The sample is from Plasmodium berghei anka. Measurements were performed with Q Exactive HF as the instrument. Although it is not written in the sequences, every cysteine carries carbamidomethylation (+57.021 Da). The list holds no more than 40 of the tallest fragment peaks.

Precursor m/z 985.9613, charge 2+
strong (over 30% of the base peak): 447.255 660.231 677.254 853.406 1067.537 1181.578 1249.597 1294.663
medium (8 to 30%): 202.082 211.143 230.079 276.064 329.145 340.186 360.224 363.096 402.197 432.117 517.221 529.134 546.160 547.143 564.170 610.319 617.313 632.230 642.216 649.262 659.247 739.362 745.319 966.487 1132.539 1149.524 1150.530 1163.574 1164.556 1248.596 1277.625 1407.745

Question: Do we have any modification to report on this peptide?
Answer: Negative.

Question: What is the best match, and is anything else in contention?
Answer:
#1 CDSSNLINTLNEYSNVK	0.99

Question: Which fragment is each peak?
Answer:
- 360.224: y3
- 447.255: y4
- 610.319: y5
- 739.362: y6
- 853.406: y7
- 966.487: y8
- 1067.537: y9
- 1181.578: y10
- 1294.663: y11
- 1407.745: y12
- 276.064: b2
- 363.096: b3
- 564.170: b5
- 677.254: b6
- 1163.574: y10-H2O
- 1164.556: y10-NH3
- 1277.625: y11-NH3
- 432.117: b4-H2O
- 546.160: b5-H2O
- 547.143: b5-NH3
- 659.247: b6-H2O
- 660.231: b6-NH3
- 649.262: a6
- 202.082: internal SN
- 402.197: internal SSNL

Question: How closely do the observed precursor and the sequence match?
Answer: The mass error is +1.5 ppm, as the calculated m/z is 985.9598.